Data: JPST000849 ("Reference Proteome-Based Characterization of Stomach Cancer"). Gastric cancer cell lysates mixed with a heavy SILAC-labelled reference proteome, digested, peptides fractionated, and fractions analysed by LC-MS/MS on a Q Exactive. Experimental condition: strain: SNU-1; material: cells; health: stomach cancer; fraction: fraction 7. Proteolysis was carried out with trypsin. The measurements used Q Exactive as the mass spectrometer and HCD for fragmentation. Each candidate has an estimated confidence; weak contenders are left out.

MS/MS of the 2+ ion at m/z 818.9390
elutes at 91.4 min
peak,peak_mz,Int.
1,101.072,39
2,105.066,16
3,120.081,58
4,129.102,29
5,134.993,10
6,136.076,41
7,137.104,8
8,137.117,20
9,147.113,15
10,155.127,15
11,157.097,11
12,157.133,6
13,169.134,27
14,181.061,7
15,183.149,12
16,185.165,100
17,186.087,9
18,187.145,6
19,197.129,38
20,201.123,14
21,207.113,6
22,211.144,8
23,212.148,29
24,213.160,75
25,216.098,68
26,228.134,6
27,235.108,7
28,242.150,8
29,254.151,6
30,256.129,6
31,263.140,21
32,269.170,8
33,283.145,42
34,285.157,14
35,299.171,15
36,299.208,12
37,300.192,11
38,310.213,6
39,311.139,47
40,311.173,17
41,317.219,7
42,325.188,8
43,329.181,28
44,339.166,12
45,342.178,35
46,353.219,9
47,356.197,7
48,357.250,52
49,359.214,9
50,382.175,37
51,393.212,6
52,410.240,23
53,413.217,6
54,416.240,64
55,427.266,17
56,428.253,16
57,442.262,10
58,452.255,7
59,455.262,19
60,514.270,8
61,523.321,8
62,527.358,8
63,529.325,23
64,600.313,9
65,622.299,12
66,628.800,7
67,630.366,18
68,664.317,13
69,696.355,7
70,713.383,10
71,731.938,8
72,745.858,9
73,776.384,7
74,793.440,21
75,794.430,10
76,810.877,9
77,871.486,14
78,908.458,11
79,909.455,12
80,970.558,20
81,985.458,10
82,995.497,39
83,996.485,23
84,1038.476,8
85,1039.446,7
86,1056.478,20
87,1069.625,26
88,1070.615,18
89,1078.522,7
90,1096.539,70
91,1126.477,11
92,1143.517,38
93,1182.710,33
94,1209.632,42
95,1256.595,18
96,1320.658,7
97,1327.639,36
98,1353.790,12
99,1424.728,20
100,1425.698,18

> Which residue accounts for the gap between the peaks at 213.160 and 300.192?
The observed gap, 87.032, agrees with the residue mass of serine (S), 87.032.

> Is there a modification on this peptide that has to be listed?
Modified: yes (a heavy SILAC label on K15).

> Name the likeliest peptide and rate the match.
VLSQLTSDYTIGFGK(+8.01)
Confidence: 99%

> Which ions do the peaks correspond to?
mz,ion
185.165,a2
213.160,b2
1096.539,y10
416.240,y4
120.081,immonium F
1209.632,y11
136.076,immonium Y
101.072,immonium Q
995.497,y9
212.148,y2
329.181,internal LSQ
529.325,y5
410.240,b4-H2O
793.440,y7
1424.728,y13
137.117,y1-H2O
1425.698,b13
630.366,y6
311.173,internal LSQ-H2O
428.253,b4
155.127,y1
909.455,y8 isotope
908.458,y8
300.192,b3
359.214,y3
523.321,b5-H2O
1078.522,y10-H2O
1320.658,y12-NH3